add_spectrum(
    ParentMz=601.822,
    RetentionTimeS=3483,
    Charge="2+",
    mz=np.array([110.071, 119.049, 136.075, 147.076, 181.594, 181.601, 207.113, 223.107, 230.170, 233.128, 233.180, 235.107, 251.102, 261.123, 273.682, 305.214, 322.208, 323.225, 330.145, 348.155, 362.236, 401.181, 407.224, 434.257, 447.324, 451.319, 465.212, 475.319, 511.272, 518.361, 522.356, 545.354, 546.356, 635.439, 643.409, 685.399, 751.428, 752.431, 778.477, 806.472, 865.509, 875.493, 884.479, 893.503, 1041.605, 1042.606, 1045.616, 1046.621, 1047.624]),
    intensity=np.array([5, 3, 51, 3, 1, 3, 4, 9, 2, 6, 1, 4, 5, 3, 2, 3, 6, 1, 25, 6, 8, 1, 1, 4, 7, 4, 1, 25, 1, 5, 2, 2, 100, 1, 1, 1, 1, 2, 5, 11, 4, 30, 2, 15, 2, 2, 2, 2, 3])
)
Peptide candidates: {"(tmtpro)-GIAPYSYAG": "99%"}
Mods: a TMTpro tag on the N-terminus
Chemical formula: C50[13C]7H84N10[15N]2O16
Calculated mass: 1201.6304 Da
Backbone bonds with an ion: 7 of 8
Source protein: Regucalcin (Rgn, Q64374)
Location: 291-299
Precursor neutral mass: 1201.629 Da
Peak identities:
ion	m/z
immonium Y	136.075
y2	147.076
int. YA-CO	207.113
int. YS-CO	223.107
int. PY-CO	233.128
int. YA	235.107
int. YS	251.102
int. PY	261.123
cleaved tag	305.214
int. PYS-H2O	330.145
int. PYS	348.155
b1	362.236
a2	447.324
b2	475.319
a3	518.361
b3	546.356
b4	643.409
a5	778.477
b5	806.472
a6	865.509
b6-H2O	875.493
b6	893.503

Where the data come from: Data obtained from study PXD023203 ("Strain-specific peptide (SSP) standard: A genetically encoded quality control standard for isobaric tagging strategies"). Sample species: Mus musculus. Experimental condition: material: liver; mixed channels: liver from 8 mouse strains (129S1/SvImJ, A/J, C57BL/6J, CAST/EiJ, NOD/ShiLtJ, NZO/HlLtJ, PWK/PhJ, WSB/EiJ). Enzyme used for proteolysis: trypsin. Spectra were acquired by HCD fragmentation; the instrument was Orbitrap Eclipse.